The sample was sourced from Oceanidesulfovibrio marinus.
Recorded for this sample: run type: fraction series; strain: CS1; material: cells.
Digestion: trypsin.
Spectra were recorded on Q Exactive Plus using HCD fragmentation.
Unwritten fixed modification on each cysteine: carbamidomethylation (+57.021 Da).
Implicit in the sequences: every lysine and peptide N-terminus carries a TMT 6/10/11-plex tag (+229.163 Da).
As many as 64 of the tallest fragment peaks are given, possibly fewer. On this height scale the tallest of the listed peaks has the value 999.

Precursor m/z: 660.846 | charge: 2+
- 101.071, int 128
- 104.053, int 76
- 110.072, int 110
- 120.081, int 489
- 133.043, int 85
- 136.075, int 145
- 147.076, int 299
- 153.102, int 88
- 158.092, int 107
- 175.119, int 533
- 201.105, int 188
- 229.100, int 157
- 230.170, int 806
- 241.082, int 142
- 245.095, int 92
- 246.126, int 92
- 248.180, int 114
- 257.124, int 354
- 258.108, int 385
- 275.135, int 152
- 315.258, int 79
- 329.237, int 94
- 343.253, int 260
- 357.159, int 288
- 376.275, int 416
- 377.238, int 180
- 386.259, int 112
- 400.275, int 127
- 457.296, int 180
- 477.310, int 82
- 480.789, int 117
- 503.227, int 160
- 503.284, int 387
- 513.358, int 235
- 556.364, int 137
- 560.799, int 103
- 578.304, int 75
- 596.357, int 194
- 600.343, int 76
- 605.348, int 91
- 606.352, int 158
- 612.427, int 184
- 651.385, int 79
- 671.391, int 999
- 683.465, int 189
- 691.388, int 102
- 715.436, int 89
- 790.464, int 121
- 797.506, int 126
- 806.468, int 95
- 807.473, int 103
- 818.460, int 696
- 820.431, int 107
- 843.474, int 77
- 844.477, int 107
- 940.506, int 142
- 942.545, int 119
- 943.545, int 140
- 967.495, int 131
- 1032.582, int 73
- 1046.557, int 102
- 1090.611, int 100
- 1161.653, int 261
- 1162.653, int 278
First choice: GVAVDFPMQQ (99%)
Elemental formula: C56[13C]4H94N13[15N]O17S
Theoretical neutral mass: 1319.6747 Da
Explained intensity: 44%
Backbone bonds with an ion: 7 of 9
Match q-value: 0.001
Precursor neutral mass: 1319.677 Da
Order taken from the database: G1-V2, P7-M8
Peak labels: 101.071 = Imm-Q, 104.053 = Imm-M, 120.081 = Imm-F, 147.076 = y1, 230.170 = cleaved tag, 257.124 = y2-H2O, 258.108 = y2-NH3, 275.135 = y2, 357.159 = int(PMQ), 386.259 = b2, 457.296 = b3, 503.227 = y4, 556.364 = b4, 671.391 = b5, 790.464 = a6, 818.460 = b6, 1046.557 = b8